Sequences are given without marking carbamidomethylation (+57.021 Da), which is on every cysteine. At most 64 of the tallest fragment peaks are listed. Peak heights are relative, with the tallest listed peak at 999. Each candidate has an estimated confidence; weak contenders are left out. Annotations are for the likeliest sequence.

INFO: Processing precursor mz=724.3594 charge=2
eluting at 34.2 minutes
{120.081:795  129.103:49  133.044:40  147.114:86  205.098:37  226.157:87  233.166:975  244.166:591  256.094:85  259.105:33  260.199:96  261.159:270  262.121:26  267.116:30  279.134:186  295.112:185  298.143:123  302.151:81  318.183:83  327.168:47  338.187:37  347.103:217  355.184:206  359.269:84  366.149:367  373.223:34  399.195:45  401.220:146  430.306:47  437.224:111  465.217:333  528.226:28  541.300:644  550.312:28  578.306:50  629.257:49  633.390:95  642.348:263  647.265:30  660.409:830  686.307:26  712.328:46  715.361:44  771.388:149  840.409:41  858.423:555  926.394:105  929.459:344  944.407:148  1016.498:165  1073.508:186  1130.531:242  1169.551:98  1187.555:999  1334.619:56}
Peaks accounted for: 147.11 y1; 244.17 y2; 541.30 y5; 642.35 y6; 771.39 y7; 858.42 y8; 929.46 y9; 1016.50 y10; 1073.51 y11; 1130.53 y12; 1187.56 y13; 1334.62 y14; 261.16 b2; 318.18 b3; 129.10 y1-H2O; 226.16 y2-H2O; 840.41 y8-H2O; 1169.55 y13-H2O; 233.17 a2; 715.36 prec-H2O^2; 205.10 int FG; 259.11 int GGGS; 262.12 int FGG; 298.14 int PAE; 120.08 immonium F
Leading candidate: LFGGGSASETPAEPK
Conf.: secure
Elemental formula: C63H98N16O23
Monoisotopic mass: 1446.6991 Da
Error: +3.6 ppm
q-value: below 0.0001
Residues the ladder does not order: P11-E13

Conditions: This one is from Brucella abortus. The peptides result from digestion with trypsin. Acquisition was done on Q Exactive.